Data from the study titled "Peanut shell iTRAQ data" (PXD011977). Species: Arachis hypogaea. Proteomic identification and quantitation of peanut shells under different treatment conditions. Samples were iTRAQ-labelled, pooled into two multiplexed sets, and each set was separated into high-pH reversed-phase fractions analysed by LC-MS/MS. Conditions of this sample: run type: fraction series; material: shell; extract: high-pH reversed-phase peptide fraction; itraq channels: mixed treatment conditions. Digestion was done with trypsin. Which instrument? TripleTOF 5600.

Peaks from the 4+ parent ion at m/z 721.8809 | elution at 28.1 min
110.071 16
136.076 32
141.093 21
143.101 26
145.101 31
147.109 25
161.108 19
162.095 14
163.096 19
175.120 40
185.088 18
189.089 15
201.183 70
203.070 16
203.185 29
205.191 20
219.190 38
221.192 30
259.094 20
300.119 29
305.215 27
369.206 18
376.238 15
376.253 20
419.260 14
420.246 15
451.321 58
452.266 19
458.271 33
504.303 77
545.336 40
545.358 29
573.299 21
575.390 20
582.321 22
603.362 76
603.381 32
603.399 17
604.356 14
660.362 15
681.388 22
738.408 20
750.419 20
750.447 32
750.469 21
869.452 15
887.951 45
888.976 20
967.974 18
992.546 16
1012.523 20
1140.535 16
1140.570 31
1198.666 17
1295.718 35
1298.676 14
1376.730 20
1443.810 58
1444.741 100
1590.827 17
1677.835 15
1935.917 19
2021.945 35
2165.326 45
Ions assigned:
504.30,b(2)
887.95,y(17)++
175.12,y(1)
2021.95,y(19)
750.45,b(4)
136.08,imm(Y)
603.38,b(3)
300.12,int PSD
305.22,tag ion
376.25,b(1)
575.39,a(3)
738.41,y(14)++
1376.73,y(13)
967.97,y(18)++
1590.83,y(15)
1677.84,y(16)
Interpretation: (itraq8)-AQVFISC(cam)PSDVTGARPSYVGAIER
Certainty: 99%
PTMs: an iTRAQ 8-plex tag on the N-terminus and carbamidomethylation on C7
Elemental formula: C119[13C]7H202N35[15N]O39S
Theoretical neutral mass: 2883.4856 Da
Backbone bonds with an ion: 12 of 23
Protein match: Beta-galactosidase (Ahy_A08g038958, A0A445BUV0)
Precursor neutral mass: 2883.494 Da
Residues the ladder does not order: T12-E23